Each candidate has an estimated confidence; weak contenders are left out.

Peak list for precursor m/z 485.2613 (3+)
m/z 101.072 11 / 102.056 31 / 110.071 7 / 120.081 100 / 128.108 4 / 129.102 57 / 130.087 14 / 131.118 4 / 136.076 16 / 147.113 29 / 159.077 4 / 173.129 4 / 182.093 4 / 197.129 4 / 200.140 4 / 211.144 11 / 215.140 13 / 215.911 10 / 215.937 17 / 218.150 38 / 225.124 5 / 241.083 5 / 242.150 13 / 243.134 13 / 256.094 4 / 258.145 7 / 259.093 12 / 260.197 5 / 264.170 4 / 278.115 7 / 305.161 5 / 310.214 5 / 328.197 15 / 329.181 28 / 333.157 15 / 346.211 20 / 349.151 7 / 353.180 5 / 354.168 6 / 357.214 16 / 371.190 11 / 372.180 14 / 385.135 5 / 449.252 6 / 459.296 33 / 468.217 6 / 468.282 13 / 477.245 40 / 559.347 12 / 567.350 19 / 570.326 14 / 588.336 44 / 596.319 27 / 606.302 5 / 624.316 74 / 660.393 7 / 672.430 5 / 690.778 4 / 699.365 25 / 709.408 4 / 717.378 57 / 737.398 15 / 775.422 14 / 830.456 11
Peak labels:
101.07	immonium Q
102.06	immonium E
120.08	immonium F
129.10	y1-H2O
130.09	y1-NH3
136.08	immonium Y
147.11	y1
200.14	y2-H2O
215.14	int LE-CO
218.15	y2
225.12	int LE-H2O
241.08	int EE-H2O
242.15	int LQ
243.13	int LE
259.09	int EE
264.17	a2
278.12	int YGG
328.20	y3-H2O
329.18	y3-NH3
333.16	int GGAF
346.21	y3
349.15	int YGGA
353.18	int ELQ-H2O
371.19	int ELQ
449.25	a5
459.30	y4
477.25	b5
570.33	y5-H2O
588.34	y5
596.32	a6
606.30	b6-H2O
624.32	b6
699.37	y6-H2O
709.41	a7
717.38	y6
737.40	b7
830.46	y7
Interpretation: KYGGAFLEELQAK
Confidence in the match: confident
Theoretical neutral mass: 1452.7613 Da; Intensity explained: 79%; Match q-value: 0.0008; Measured neutral mass: 1452.762 Da; Specificity: one end was not made by the enzyme; Order not shown by the fragments: K1-A5

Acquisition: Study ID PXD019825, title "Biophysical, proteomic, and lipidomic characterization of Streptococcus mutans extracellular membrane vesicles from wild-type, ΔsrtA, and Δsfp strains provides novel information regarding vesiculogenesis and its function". The sample material stems from Streptococcus mutans serotype C. Experimental condition: material: cytoplasmic membrane; medium: Terleckyj defined medium; genotype: srtA deletion. Protein cleavage by trypsin. For these measurements the instrument was Q Exactive HF.